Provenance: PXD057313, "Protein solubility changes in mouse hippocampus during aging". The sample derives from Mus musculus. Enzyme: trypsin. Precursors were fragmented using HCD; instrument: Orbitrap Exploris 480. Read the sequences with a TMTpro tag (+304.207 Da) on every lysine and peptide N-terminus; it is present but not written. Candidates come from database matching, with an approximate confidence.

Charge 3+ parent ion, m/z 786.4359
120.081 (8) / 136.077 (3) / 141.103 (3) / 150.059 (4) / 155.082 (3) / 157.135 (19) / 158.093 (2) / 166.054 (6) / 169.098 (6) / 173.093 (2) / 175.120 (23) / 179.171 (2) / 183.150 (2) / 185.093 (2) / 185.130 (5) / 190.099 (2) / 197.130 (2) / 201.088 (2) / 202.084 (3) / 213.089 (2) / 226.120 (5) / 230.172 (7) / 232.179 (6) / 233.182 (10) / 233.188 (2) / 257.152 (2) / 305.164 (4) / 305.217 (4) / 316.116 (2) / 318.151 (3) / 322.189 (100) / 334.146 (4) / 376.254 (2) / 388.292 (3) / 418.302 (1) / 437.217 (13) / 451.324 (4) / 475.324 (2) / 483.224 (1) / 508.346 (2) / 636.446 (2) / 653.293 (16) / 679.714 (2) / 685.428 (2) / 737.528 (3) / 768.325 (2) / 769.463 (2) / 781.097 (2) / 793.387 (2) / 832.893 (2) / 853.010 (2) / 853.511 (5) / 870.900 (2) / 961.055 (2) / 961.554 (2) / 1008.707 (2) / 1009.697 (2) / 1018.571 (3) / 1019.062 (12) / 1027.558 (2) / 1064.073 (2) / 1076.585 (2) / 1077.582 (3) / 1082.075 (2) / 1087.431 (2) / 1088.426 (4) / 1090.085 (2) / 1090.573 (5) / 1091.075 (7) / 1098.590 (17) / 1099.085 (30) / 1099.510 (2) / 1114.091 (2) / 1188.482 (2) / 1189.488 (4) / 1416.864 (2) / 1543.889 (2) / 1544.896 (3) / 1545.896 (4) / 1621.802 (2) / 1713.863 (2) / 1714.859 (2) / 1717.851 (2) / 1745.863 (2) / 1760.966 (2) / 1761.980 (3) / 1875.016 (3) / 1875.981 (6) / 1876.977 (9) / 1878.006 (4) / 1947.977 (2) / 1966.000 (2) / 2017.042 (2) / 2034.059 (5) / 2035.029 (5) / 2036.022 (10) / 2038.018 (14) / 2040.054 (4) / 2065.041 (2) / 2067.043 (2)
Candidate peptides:
1) KKTGMMDTDDFR - 0.99
Molecular formula: C83[13C]21H172N20[15N]6O30S2
Share of listed intensity explained: 36%
Bonds covered: 8 of 11
Protein's organism: Mus musculus
Measured neutral mass: 2356.286 Da
Identified fragments: y2 (322.189); y1 (175.120); y5 (653.293); y3 (437.217); Imm-F (120.081); whole tag (305.217); y2-NH3 (305.164); b10++ (1018.571); y5-H2O++ (318.151); b1 (737.528); b7++ (853.010); b9++ 13C (961.554); y10 (1188.482); y9 (1087.431); y1-NH3 (158.093); b9++ (961.055); y6 (768.325)